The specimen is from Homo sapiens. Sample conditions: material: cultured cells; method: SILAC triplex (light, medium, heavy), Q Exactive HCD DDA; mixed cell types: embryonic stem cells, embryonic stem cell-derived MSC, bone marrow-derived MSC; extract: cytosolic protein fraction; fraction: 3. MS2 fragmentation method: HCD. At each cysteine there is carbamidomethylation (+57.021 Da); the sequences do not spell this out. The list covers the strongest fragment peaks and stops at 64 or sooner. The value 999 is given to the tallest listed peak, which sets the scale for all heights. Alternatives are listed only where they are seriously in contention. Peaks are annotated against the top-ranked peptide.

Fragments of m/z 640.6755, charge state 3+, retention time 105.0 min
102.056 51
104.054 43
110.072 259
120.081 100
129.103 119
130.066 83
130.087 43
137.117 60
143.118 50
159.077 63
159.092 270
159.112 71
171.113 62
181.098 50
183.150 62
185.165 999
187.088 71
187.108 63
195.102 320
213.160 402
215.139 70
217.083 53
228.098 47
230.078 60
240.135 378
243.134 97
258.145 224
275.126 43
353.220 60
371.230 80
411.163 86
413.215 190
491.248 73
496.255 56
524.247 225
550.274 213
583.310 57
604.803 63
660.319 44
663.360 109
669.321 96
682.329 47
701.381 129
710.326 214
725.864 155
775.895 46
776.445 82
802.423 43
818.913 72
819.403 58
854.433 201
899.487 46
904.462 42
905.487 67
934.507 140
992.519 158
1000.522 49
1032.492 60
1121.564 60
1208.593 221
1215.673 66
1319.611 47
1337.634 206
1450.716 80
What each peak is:
imm E	102.056
imm H	110.072
y1-H2O	129.103
y2-NH3++	130.066
y1-NH3	130.087
internal-VA-CO	143.118
internal-AS	159.077
internal-SV-CO	159.112
internal-VA	171.113
a2	185.165
internal-SV	187.108
b2	213.160
internal-IE-CO	215.139
internal-ES	217.083
internal-IE	243.134
y2-H2O	258.145
internal-HH	275.126
b4-H2O	353.220
b4	371.230
y3	413.215
y4	550.274
y10++	604.803
y11-H2O++	660.319
y5	663.360
y11++	669.321
y12++	725.864
y6	776.445
y14++	818.913
y15++	854.433
y7	905.487
y8	992.519
y9	1121.564
y10	1208.593
y11	1337.634
y12	1450.716
Best hit: LVASVIESESEILHHEK
Probability: 99%
Mods: none; Theoretical neutral mass: 1919.0000 Da; Backbone bonds with an ion: 13 of 16; From protein: E3 ubiquitin-protein ligase UBR4 (UBR4, Q5T4S7); Protein's organism: Homo sapiens; Order not fixed by the main ion series: L1-V2, H15-K17